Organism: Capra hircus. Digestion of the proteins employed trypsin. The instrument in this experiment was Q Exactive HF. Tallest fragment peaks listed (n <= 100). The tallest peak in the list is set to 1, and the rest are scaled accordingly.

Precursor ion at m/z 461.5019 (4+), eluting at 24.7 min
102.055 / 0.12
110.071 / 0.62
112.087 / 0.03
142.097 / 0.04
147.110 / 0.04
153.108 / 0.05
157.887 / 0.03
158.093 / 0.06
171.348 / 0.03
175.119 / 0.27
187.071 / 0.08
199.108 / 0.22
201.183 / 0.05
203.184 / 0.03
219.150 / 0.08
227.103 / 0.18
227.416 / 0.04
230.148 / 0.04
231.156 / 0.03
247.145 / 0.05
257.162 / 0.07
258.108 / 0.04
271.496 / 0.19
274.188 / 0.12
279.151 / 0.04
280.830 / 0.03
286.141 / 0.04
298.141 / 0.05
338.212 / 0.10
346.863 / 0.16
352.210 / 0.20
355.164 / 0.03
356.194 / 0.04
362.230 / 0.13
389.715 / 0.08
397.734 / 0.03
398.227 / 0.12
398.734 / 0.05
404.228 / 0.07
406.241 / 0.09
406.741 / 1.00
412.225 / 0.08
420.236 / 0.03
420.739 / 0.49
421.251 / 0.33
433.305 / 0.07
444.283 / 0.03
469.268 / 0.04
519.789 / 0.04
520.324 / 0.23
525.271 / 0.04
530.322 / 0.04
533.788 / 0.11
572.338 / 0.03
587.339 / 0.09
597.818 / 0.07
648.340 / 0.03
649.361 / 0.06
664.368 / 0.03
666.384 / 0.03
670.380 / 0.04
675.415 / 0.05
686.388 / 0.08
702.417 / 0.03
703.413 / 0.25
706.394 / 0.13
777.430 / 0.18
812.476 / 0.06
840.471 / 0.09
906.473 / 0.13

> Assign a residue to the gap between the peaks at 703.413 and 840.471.
The spacing of 137.058 matches histidine (H), whose residue mass is 137.059.

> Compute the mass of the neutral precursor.
1841.978 Da, the result of (m/z minus 1.00728) times 4.

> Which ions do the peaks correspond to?
175.119 [y1], 274.188 [y2], 421.251 [y3], 520.324 [y4], 649.361 [y5], 706.394 [y6], 777.430 [y7], 906.473 [y8], 231.156 [b1++], 703.413 [b3], 352.210 [b3++], 840.471 [b4], 420.739 [b4++], 280.830 [b4+++], 469.268 [b5++], 533.788 [b6++], 356.194 [b6+++], 597.818 [b8++], 158.093 [y1-NH3], 257.162 [y2-NH3], 404.228 [y3-NH3], 572.338 [b2-NH3], 686.388 [b3-NH3], 412.225 [b4-NH3++], 525.271 [b6-NH3++], 675.415 [a3], 812.476 [a4], 187.071 [internal-GE], 199.108 [internal-PE-CO], 219.150 [internal-VF-CO], 227.103 [internal-PE], 247.145 [internal-VF], 258.108 [internal-EAG], 286.141 [internal-GEV], 298.141 [internal-PEA], 355.164 [internal-PEAG], 102.055 [immonium E], 110.071 [immonium H], 112.087 [immonium R-NH3]

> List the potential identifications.
1. (+304.21)-RQNHPEAGEVFVR	99%

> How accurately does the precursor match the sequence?
Referenced to the computed m/z of 461.5024, the error is -1.0 ppm.